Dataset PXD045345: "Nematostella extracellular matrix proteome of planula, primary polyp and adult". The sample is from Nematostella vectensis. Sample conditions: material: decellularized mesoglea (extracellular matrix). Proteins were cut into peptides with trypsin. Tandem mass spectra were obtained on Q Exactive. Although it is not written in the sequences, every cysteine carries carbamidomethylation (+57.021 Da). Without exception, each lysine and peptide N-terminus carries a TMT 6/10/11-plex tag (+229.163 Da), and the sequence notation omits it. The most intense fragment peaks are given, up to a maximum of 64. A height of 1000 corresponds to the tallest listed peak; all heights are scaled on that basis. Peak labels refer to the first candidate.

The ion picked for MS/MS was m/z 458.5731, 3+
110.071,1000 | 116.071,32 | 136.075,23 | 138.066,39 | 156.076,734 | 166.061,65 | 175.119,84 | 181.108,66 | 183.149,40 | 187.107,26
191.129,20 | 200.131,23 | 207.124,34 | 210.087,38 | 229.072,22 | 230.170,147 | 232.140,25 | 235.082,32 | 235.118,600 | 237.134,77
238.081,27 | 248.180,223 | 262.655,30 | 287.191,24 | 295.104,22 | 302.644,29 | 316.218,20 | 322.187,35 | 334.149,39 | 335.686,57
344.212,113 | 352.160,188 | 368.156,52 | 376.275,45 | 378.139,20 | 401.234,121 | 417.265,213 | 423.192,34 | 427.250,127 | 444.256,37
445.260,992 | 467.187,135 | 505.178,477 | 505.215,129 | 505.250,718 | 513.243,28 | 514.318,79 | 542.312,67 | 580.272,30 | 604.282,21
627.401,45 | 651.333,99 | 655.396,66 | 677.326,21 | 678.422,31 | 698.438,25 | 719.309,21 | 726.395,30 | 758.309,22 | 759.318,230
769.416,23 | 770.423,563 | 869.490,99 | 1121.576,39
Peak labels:
y1 +H: 156.076
y3 +DP: 368.156
y4 +H: 505.215
y5 +V: 604.282
y5++: 302.644
y6 +D: 719.309
b1 +G: 287.191
b2 +G: 344.212
b3 +T: 445.260
b4 +P: 542.312
b5 +L: 655.396
b6 +D: 770.423
b7 +V: 869.490
b9 +HD: 1121.576
y1-H2O: 138.066
y2-H2O: 235.118
b3-H2O: 427.250
a2: 316.218
a3: 417.265
a4: 514.318
a5: 627.401
int(VH): 237.134
int(DVH): 352.160
int(DVHD): 467.187
int(PLDVHD): 677.326
imm(H): 110.071
intact tag: 230.170
Potential peptides:
- GGTPLDVHDPH | very high, 99%
Mods: only the fixed ones; Formula: C57[13C]4H93N16[15N]O19; Matched intensity: 66%; Cleavages seen: 10 of 10; From protein: Cell adhesion molecule-related/down-regulated by oncogenes (V9GVF2); Protein positions: 394-404